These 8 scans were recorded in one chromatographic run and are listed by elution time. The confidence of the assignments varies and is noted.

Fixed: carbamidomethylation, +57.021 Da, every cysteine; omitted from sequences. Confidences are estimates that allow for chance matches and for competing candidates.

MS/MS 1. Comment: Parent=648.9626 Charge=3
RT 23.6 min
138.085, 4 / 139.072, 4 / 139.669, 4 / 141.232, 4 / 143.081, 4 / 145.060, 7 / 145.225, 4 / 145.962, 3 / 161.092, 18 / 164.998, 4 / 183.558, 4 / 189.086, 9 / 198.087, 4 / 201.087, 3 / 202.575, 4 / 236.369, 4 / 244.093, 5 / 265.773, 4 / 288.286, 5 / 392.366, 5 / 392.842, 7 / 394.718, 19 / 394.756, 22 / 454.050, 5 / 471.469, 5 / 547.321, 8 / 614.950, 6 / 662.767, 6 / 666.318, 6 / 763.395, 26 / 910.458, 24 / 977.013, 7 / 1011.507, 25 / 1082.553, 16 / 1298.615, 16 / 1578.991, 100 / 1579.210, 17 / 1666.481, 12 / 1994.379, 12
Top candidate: TSGSAENSEATFSESANKK
Reliability: 90%
Could also be: none close
Peak identities: a2 (161.092), b2 (189.086), y5 (547.321), y7 (763.395), y8 (910.458), y9 (1011.507), y10 (1082.553), y12 (1298.615)

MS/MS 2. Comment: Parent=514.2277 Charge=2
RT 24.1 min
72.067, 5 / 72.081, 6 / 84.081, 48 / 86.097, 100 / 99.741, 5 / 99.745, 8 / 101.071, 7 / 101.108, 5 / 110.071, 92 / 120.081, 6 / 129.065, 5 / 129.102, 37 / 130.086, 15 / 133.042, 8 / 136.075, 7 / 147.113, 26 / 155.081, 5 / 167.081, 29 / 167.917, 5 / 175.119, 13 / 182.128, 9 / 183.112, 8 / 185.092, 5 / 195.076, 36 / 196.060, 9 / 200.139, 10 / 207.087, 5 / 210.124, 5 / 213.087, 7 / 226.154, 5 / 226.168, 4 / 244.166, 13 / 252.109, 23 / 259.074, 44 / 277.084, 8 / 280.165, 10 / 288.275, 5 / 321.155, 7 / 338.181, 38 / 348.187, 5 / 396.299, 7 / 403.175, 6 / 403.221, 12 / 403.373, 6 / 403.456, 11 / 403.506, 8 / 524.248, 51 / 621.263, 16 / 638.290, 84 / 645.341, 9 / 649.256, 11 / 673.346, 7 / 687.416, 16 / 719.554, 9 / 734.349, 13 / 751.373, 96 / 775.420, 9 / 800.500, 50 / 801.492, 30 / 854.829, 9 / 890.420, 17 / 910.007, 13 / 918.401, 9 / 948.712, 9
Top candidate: EM[+15.9949]INGEYR
Reliability: 99%
Could also be: none close
Peak identities: imm(L/I) (86.097), imm(Y) (136.075), y1 (175.119), b2-64 (213.087), b2-18 (259.074), b2 (277.084), y2-17 (321.155), y2 (338.181), y4 (524.248), y5-17 (621.263), y5 (638.290), y6-17 (734.349), y6 (751.373)

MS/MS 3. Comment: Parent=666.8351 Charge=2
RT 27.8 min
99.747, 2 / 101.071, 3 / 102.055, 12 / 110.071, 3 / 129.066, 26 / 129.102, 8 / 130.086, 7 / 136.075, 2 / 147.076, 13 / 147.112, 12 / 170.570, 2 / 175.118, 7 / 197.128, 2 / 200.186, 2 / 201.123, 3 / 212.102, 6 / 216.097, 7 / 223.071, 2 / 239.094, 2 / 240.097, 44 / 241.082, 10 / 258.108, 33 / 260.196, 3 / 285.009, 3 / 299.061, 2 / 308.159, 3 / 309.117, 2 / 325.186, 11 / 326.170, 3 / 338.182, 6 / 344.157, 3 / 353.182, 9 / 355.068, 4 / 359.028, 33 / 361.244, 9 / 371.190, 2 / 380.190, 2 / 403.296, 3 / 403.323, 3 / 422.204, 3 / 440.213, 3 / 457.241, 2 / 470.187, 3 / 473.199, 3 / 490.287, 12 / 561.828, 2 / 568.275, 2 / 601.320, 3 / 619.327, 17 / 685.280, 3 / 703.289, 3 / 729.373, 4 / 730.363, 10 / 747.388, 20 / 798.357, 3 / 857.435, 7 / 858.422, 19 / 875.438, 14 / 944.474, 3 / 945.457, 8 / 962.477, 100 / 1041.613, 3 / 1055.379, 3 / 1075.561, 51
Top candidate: EQISQQEETIK
Reliability: 99%
Could also be: none close
Peak identities: imm(Q) (101.071), a1 (102.055), y1-18 (129.102), y1-17 (130.086), y1 (147.112), int(IS) (201.123), int(SQ) (216.097), b2-18 (240.097), b2-17 (241.082), b2 (258.108), y2 (260.196), int(SQQ) (344.157), b3-18 (353.182), y3 (361.244), b3 (371.190), b4-18 (440.213), int(QISQ) (457.241), int(SQQE) (473.199), y4 (490.287), b5-18 (568.275), y5-18 (601.320), y5 (619.327), y6-18 (729.373), y6-17 (730.363), y6 (747.388), y7-18 (857.435), y7-17 (858.422), y7 (875.438), y8-18 (944.474), y8-17 (945.457), y8 (962.477), y9 (1075.561)

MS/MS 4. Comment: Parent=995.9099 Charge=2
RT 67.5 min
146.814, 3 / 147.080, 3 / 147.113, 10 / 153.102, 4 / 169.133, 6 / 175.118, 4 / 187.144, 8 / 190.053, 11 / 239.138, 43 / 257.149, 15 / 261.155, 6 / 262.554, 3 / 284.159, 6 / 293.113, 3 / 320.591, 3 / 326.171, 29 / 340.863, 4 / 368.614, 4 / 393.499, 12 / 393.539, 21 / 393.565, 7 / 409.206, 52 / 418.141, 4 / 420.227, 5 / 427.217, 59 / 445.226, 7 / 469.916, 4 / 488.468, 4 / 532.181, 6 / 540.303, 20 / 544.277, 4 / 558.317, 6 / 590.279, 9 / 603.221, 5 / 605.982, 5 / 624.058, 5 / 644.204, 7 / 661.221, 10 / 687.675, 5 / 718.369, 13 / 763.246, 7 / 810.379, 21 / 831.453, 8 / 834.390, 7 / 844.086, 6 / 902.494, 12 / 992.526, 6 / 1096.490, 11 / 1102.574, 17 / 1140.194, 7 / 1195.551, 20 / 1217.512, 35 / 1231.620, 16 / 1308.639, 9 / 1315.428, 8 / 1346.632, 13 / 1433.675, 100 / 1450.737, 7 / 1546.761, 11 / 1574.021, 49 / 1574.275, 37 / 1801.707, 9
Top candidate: [+42.0106]-M[+15.9949]NNNEIYEDFNECLK
Reliability: 90%
Could also be: none close
Peak identities: y1 (147.113), b1 (190.053), b3 (418.141), y3 (420.227), b4 (532.181), b5 (661.221), y6 (810.379), y9 (1217.512)
Probable second peptide in the scan: NVLNDQIVFDTIQSDDR (2+), giving y1 (175.118), y7 (834.390), y9 (1096.490), y10 (1195.551), y11 (1308.639)

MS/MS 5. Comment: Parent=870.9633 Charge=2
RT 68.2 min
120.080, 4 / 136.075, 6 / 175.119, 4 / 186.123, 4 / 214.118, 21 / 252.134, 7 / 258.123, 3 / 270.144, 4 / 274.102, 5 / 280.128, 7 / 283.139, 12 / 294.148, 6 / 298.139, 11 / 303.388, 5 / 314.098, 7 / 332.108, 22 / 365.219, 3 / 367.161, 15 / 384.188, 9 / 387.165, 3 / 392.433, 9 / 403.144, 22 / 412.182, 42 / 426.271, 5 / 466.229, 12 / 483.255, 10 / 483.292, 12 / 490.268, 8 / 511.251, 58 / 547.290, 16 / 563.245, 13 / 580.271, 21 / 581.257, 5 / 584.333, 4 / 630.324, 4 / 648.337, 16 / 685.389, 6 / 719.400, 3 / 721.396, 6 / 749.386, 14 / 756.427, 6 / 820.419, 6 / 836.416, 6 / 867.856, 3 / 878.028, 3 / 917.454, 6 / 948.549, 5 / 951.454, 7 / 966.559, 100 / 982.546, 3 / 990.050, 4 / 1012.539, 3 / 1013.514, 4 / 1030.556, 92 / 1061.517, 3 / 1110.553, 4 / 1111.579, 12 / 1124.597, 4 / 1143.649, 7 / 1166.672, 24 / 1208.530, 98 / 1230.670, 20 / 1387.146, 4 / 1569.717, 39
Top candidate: [-17.0265]-QSVNVSLPLATTGPVM[+15.9949]K
Reliability: 99%
Could also be: none close
Peak identities: a3 (270.144), b3-18 (280.128), y2 (294.148), b3 (298.139), a4 (384.188), b4 (412.182), y4-64 (426.271), a5 (483.255), y5-64 (483.292), y4 (490.268), b5 (511.251), y5 (547.290), b6-18 (580.271), b6-17 (581.257), y6-18 (630.324), y6 (648.337), y7-64 (685.389), y7 (749.386), y8-64 (756.427), y8 (820.419), y10-64 (966.559), y10-18 (1012.539), y10 (1030.556), y11 (1143.649), y12-64 (1166.672), y12 (1230.670)

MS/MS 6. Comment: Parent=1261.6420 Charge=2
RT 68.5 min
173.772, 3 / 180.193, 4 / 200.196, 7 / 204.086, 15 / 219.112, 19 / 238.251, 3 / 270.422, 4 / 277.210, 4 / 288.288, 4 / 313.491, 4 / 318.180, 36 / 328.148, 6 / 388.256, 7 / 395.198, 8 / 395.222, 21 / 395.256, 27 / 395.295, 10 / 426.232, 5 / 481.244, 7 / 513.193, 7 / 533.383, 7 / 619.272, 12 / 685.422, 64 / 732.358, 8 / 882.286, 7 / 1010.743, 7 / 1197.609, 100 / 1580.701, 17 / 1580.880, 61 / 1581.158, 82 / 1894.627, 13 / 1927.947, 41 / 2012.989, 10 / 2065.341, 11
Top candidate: FAVIYPTEGAYIPNEGDPTVQIK
Reliability: 60%
Could also be: none close
Peak identities: b2 (219.112), b3 (318.180), int(PTE) (328.148), y3 (388.256), int(PTVQ) (426.232), int(PNEGD) (513.193), int(PTEGAY) (619.272), y6 (685.422), y11 (1197.609)

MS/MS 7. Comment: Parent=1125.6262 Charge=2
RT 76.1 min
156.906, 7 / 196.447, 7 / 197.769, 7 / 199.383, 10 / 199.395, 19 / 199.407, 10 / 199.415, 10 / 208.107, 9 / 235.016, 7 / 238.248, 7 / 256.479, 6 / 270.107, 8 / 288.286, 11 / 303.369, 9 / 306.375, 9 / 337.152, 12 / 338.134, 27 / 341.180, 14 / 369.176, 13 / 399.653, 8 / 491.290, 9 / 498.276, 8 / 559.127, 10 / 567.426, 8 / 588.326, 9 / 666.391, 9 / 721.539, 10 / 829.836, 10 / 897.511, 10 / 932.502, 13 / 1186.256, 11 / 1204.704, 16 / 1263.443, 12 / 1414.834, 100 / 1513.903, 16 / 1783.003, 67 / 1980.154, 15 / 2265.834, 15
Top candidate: QPEIPGDVPIPSQLLPISPPR
Reliability: 90%
Could also be: none close
Peak identities: b2-18 (208.107), int(PGD) (270.107), b3-18 (337.152), b3-17 (338.134), int(PGDV) (369.176), y6 (666.391), y11 (1204.704), y13 (1414.834), y14 (1513.903), y17 (1783.003)

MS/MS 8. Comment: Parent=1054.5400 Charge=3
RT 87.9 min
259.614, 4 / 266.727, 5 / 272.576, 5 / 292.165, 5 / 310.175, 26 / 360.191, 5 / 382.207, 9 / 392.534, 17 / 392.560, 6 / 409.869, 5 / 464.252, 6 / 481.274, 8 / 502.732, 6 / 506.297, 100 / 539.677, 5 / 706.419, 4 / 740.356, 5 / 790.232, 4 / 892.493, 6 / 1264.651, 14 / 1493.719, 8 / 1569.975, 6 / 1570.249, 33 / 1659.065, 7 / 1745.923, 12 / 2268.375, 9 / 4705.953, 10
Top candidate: TNANIEEISVQAFPGINVGSDLWSIPVYK
Reliability: 60%
Could also be: none close
Peak identities: y2-18 (292.165), y2 (310.175), int(PVY) (360.191), int(PGIN) (382.207), int(PGINV) (481.274), y4 (506.297), y6 (706.419), y7 (892.493), y11 (1264.651)

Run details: Sample origin: Schistosoma mansoni. Sample details: material: esophageal fragment of adult worm; time: adult, 45 days after mouse infection. Protein cleavage by trypsin. Tandem mass spectra were obtained on Q Exactive HF.